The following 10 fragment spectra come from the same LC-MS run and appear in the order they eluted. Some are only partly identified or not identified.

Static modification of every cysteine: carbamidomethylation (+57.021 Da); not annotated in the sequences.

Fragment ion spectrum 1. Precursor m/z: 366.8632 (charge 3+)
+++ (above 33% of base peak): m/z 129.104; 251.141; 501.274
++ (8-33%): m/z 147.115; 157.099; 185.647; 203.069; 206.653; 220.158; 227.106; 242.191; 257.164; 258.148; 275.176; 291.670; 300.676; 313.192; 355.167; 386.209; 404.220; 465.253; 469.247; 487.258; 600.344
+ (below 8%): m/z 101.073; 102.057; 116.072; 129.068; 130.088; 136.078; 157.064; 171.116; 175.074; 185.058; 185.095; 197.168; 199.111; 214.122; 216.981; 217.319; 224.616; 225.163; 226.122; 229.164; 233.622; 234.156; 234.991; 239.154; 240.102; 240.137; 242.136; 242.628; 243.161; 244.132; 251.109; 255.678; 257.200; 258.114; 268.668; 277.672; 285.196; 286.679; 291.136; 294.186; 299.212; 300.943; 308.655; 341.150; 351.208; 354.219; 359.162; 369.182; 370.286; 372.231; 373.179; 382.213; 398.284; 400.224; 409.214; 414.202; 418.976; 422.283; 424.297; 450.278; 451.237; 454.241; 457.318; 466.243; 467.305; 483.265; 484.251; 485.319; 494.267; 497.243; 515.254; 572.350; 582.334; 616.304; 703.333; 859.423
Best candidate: no confident match

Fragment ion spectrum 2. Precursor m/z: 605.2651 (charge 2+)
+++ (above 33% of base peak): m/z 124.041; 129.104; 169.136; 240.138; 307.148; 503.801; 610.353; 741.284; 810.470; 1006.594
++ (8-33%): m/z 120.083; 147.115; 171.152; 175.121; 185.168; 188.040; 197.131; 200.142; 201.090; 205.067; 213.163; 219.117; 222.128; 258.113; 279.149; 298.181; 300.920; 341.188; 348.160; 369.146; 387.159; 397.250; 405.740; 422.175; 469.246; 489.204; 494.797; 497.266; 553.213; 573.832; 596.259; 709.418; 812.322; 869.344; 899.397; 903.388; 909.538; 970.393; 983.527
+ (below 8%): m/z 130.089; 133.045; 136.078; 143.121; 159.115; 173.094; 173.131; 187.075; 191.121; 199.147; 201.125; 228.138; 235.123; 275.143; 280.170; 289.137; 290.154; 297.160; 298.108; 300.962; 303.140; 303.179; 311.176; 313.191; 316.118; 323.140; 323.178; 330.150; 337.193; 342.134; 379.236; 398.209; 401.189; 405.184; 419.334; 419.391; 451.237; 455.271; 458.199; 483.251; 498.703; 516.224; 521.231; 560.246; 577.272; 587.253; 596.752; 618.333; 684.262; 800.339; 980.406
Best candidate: [Glu->pyro-Glu]-EKTGAGMMDCK (favoured)
Annotated peaks:
* 147.115 = y1
* 307.148 = y2
* 422.175 = y3
* 553.213 = y4
* 684.262 = y5
* 741.284 = y6
* 812.322 = y7
* 869.344 = y8
* 970.393 = y9
* 240.138 = b2
* 341.188 = b3
* 398.209 = b4
* 469.246 = b5
* 903.388 = b9
* 129.104 = y1-H2O
* 130.089 = y1-NH3
* 289.137 = y2-H2O
* 222.128 = b2-H2O
* 323.178 = b3-H2O
* 451.237 = b5-H2O
* 313.191 = a3
* 596.259 = parent-H2O²⁺
* 596.752 = parent-NH3²⁺
* 133.045 = immonium C(cam)

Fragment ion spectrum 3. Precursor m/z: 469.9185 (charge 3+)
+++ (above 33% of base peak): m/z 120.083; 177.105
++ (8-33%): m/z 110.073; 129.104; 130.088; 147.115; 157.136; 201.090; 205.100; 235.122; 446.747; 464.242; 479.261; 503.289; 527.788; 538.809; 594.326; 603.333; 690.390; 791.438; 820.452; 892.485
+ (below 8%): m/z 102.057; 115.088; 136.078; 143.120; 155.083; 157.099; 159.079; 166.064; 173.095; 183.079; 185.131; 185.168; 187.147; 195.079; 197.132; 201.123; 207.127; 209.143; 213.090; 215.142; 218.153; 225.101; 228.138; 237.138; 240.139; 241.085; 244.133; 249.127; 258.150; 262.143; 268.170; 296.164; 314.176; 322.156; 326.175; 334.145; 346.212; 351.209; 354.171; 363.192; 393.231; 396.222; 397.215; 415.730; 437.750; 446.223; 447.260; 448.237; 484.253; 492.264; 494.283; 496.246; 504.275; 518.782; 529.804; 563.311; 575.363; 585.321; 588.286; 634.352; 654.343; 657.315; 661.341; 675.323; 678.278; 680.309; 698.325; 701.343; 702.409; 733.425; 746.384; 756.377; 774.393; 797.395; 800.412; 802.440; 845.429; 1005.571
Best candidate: [Glu->pyro-Glu]-EEIPHSVAVTTDK (favoured)
Annotated peaks:
* 147.115 = y1
* 262.143 = y2
* 363.192 = y3
* 464.242 = y4
* 563.311 = y5
* 634.352 = y6
* 733.425 = y7
* 820.452 = y8
* 479.261 = y9²⁺
* 527.788 = y10²⁺
* 241.085 = b2
* 354.171 = b3
* 588.286 = b5
* 675.323 = b6
* 774.393 = b7
* 845.429 = b8
* 129.104 = y1-H2O
* 130.088 = y1-NH3
* 244.133 = y2-H2O
* 173.095 = y3-H2O²⁺
* 802.440 = y8-H2O
* 518.782 = y10-H2O²⁺
* 756.377 = b7-H2O
* 213.090 = a2
* 326.175 = a3
* 240.139 = int SVA-H2O
* 258.150 = int SVA
* 322.156 = int PHS
* 492.264 = int PHSVA
* 102.057 = immonium E
* 110.073 = immonium H

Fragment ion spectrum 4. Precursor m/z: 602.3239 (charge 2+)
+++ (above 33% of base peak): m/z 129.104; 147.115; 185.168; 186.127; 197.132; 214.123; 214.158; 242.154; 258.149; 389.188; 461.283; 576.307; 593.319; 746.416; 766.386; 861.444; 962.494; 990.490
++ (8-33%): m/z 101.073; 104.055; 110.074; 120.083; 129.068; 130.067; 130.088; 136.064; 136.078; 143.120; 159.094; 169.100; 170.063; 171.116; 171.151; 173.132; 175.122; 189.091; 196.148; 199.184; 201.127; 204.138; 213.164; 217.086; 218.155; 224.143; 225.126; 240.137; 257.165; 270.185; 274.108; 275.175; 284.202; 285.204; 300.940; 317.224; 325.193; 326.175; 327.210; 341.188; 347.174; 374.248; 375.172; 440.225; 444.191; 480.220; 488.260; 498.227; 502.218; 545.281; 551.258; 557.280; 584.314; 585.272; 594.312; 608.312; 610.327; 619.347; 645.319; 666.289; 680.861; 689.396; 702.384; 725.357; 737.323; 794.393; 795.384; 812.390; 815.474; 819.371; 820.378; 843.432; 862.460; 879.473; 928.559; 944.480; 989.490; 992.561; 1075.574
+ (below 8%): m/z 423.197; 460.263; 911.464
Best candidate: QLTDGLN[Deamidated]SVQK (secure)
Modifications: deamidation on N7
Precursor mass error: +15.7 ppm
Cleavages seen: 10 of 10
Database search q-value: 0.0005
Stretches of unproven order: none
Annotated peaks:
* 147.115 = y1
* 275.175 = y2
* 374.248 = y3
* 461.283 = y4
* 576.307 = y5
* 689.396 = y6
* 746.416 = y7
* 861.444 = y8
* 962.494 = y9
* 1075.574 = y10
* 242.154 = b2
* 129.104 = y1-H2O
* 130.088 = y1-NH3
* 257.165 = y2-H2O
* 258.149 = y2-NH3
* 843.432 = y8-H2O
* 944.480 = y9-H2O
* 224.143 = b2-H2O
* 225.126 = b2-NH3
* 325.193 = b3-H2O
* 326.175 = b3-NH3
* 440.225 = b4-H2O
* 498.227 = b5-NH3
* 610.327 = b6-H2O
* 725.357 = b7-H2O
* 812.390 = b8-H2O
* 911.464 = b9-H2O
* 101.073 = a1
* 214.158 = a2
* 593.319 = parent-H2O²⁺
* 274.108 = int TDG

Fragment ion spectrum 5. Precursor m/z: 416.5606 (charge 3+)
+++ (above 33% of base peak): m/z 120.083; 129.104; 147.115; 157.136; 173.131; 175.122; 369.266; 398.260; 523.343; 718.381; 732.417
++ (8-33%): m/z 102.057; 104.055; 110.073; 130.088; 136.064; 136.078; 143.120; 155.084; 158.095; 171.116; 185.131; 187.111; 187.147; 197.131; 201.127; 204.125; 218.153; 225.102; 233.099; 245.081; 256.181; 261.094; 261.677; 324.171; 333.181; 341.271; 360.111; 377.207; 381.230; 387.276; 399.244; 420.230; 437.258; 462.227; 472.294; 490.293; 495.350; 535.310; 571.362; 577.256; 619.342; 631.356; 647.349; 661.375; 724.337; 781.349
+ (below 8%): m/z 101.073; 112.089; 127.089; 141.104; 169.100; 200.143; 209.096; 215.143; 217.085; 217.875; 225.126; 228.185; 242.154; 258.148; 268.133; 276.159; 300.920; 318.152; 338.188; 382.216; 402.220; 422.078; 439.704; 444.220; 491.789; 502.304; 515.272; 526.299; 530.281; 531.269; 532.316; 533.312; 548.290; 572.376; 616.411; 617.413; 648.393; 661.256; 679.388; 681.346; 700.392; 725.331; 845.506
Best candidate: RVLPGFDEDAK picked at isotope +1 (secure)
Modifications: none
Cleavages seen: 9 of 10
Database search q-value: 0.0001
Protein match: DUF1846 domain-containing protein (BTBSAS_50129, A0A1D2LNM7)
Stretches of unproven order: R1-V2
Annotated peaks:
* 147.115 = y1
* 218.153 = y2
* 333.181 = y3
* 462.227 = y4
* 577.256 = y5
* 781.349 = y7
* 439.704 = y8²⁺
* 256.181 = b2
* 369.266 = b3
* 523.343 = b5
* 129.104 = y1-H2O
* 130.088 = y1-NH3
* 200.143 = y2-H2O
* 201.127 = y2-NH3
* 444.220 = y4-H2O
* 228.185 = a2
* 341.271 = a3
* 495.350 = a5
* 360.111 = int DED
* 661.256 = int PGFDED
* 102.057 = immonium E
* 112.089 = immonium R-NH3
* 120.083 = immonium F

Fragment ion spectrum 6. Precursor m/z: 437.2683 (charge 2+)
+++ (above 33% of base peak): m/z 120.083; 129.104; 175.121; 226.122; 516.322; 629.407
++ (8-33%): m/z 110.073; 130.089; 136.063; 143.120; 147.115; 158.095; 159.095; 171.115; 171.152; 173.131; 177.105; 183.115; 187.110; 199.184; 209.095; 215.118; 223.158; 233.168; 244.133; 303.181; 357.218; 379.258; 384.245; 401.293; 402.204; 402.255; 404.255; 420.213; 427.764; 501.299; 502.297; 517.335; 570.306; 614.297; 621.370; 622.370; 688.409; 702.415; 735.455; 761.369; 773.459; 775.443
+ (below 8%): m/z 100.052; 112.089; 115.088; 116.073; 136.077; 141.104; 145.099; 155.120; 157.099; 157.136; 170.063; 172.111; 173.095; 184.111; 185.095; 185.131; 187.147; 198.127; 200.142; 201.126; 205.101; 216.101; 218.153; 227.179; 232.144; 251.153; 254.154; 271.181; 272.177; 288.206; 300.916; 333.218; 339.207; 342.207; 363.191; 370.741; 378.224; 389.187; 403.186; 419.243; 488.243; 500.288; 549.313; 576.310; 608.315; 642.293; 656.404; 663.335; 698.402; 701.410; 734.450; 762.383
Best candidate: DKIDLLR picked at isotope +1 (probable)
Modifications: none
Cleavages seen: 6 of 6
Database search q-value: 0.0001
Protein match: Putative transcriptional regulator (NifA/NtrC family), LevR (BTBSAS_40058, A0A1D2KTN0)
Stretches of unproven order: none
Annotated peaks:
* 175.121 = y1
* 288.206 = y2
* 401.293 = y3
* 516.322 = y4
* 629.407 = y5
* 379.258 = y6²⁺
* 244.133 = b2
* 357.218 = b3
* 158.095 = y1-NH3
* 271.181 = y2-NH3
* 370.741 = y6-NH3²⁺
* 226.122 = b2-H2O
* 339.207 = b3-H2O
* 427.764 = parent-H2O²⁺
* 342.207 = int IDL
* 112.089 = immonium R-NH3

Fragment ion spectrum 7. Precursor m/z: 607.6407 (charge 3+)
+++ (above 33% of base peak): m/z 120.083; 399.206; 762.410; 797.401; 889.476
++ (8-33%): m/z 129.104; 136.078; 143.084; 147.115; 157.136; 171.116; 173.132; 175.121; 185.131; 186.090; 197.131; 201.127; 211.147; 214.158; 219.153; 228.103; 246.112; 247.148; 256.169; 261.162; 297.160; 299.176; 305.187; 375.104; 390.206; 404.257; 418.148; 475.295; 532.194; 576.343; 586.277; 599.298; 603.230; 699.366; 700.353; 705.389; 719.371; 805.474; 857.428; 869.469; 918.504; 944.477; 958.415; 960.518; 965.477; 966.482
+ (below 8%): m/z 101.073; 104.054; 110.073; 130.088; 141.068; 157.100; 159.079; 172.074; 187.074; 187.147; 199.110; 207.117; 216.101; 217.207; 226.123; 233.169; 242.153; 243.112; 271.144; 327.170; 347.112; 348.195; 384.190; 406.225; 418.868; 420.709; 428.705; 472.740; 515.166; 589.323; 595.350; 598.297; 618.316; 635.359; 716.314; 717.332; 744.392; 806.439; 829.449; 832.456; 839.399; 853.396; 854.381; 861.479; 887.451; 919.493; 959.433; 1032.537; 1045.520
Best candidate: QLGM[Oxidation]TNLTFPTAEHSR picked at isotope +2 (probable)
Modifications: oxidation on M4
Cleavages seen: 8 of 15
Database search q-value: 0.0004
Protein match: HD domain-containing protein (ywfO, A0A1D2L269)
Stretches of unproven order: Q1-L2, M4-L7, A12-S15
Annotated peaks:
* 175.121 = y1
* 599.298 = y5
* 700.353 = y6
* 797.401 = y7
* 399.206 = y7²⁺
* 944.477 = y8
* 472.740 = y8²⁺
* 1045.520 = y9
* 242.153 = b2
* 299.176 = b3
* 857.428 = b8-H2O
* 101.073 = a1
* 214.158 = a2
* 104.054 = immonium M
* 110.073 = immonium H
* 120.083 = immonium F

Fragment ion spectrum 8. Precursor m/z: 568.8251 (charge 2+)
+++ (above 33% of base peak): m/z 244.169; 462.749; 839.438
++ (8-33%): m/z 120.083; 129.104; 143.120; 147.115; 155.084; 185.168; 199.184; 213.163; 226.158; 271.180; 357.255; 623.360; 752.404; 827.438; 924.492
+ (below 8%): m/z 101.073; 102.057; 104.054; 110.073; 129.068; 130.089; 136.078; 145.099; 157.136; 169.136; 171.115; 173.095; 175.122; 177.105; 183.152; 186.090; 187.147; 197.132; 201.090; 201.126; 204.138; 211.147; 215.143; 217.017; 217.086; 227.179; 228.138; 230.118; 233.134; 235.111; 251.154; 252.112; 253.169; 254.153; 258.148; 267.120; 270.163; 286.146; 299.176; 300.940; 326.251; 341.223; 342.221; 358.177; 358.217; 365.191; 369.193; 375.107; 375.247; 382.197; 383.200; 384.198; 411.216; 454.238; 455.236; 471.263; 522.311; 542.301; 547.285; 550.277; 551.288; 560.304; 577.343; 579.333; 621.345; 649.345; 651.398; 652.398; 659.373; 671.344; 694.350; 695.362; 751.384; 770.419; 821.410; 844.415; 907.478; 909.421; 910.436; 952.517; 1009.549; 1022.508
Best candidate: VLPGVEALN[Ammonia-loss]NK (outside chance) or VLPGVEALNN[Ammonia-loss]K (outside chance)
The fragments leave the site open.
Annotated peaks (best match):
* 147.115 = y1
* 358.177 = y3
* 471.263 = y4
* 542.301 = y5
* 671.344 = y6
* 770.419 = y7
* 827.438 = y8
* 924.492 = y9
* 462.749 = y9²⁺
* 213.163 = b2
* 129.104 = y1-H2O
* 130.089 = y1-NH3
* 454.238 = y4-NH3
* 752.404 = y7-H2O
* 577.343 = b6-H2O
* 185.168 = a2
* 254.153 = int PGV
* 286.146 = int GVE
* 383.200 = int PGVE
* 102.057 = immonium E

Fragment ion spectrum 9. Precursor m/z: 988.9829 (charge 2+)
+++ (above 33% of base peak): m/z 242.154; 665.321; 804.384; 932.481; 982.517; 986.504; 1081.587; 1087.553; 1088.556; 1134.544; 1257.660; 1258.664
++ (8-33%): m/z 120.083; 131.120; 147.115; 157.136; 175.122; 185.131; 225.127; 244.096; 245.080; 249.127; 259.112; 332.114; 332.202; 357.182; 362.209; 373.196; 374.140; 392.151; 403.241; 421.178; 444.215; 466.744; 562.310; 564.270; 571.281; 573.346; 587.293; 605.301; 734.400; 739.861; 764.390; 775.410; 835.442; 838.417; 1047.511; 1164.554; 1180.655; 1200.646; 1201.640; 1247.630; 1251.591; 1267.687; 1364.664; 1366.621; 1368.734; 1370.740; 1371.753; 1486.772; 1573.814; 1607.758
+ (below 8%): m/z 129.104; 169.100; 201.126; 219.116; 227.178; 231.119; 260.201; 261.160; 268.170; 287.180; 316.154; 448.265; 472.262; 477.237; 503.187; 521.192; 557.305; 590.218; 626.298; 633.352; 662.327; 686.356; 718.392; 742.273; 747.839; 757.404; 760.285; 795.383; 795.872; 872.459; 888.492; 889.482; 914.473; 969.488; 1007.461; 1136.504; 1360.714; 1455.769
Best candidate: EFDESTSVVFTTANGMIK picked at isotope +1 (secure)
Modifications: none
Cleavages seen: 14 of 17
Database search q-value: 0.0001
Protein match: DNA topoisomerase 4 subunit A (parC, A0A1D2L5Y2)
Stretches of unproven order: E1-D3, G15-M16
Annotated peaks:
* 147.115 = y1
* 260.201 = y2
* 448.265 = y4
* 562.310 = y5
* 633.352 = y6
* 734.400 = y7
* 835.442 = y8
* 982.517 = y9
* 1081.587 = y10
* 1180.655 = y11
* 1267.687 = y12
* 1368.734 = y13
* 1455.769 = y14
* 392.151 = b3
* 521.192 = b4
* 129.104 = y1-H2O
* 259.112 = b2-H2O
* 374.140 = b3-H2O
* 503.187 = b4-H2O
* 590.218 = b5-H2O
* 249.127 = a2
* 120.083 = immonium F

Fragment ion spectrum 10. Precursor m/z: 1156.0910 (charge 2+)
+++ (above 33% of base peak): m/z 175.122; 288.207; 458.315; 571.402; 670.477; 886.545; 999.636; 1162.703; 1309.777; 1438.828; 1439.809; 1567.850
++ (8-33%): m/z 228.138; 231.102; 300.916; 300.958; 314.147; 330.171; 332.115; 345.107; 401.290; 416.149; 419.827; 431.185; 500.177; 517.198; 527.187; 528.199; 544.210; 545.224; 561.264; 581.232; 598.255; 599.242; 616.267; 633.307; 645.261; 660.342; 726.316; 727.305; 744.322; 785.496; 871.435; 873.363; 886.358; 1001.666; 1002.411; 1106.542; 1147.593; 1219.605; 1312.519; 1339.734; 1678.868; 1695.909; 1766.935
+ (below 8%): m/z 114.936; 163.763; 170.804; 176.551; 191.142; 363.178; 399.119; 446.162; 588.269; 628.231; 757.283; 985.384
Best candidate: VTN[Deamidated]DNAQEEFYLTDVIGILR (probable)
Modifications: deamidation on N3
Precursor mass error: +12.8 ppm
Cleavages seen: 17 of 19
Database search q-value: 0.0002
Protein match: Bifunctional protein GlmU (glmU, A0A1D2LGS4)
Stretches of unproven order: T2-D4
Annotated peaks:
* 175.122 = y1
* 288.207 = y2
* 401.290 = y3
* 458.315 = y4
* 571.402 = y5
* 670.477 = y6
* 785.496 = y7
* 886.545 = y8
* 999.636 = y9
* 1162.703 = y10
* 1309.777 = y11
* 1438.828 = y12
* 1567.850 = y13
* 1695.909 = y14
* 1766.935 = y15
* 1106.542 = y19²⁺
* 431.185 = b4
* 545.224 = b5
* 616.267 = b6
* 744.322 = b7
* 873.363 = b8
* 1002.411 = b9
* 1312.519 = b11
* 1678.868 = y14-NH3
* 528.199 = b5-NH3
* 598.255 = b6-H2O
* 599.242 = b6-NH3
* 726.316 = b7-H2O
* 727.305 = b7-NH3
* 985.384 = b9-NH3
* 588.269 = a6
* 1147.593 = parent-NH3²⁺
* 314.147 = int NAQ
* 330.171 = int LTD
* 332.115 = int TN[Deamidated]D
* 345.107 = int N[Deamidated]DN

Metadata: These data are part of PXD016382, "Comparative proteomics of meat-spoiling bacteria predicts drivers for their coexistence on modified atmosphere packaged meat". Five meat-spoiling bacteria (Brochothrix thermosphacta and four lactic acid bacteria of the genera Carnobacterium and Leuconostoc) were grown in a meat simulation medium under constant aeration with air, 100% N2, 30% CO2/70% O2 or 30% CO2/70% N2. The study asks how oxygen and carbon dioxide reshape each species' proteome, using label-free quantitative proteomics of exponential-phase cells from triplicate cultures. Conditions of this sample: material: bacterial cells; medium: meat simulation medium; time: exponential growth phase. The sample was digested using trypsin. MS2 spectra: HCD, acquired on Q Exactive HF-X.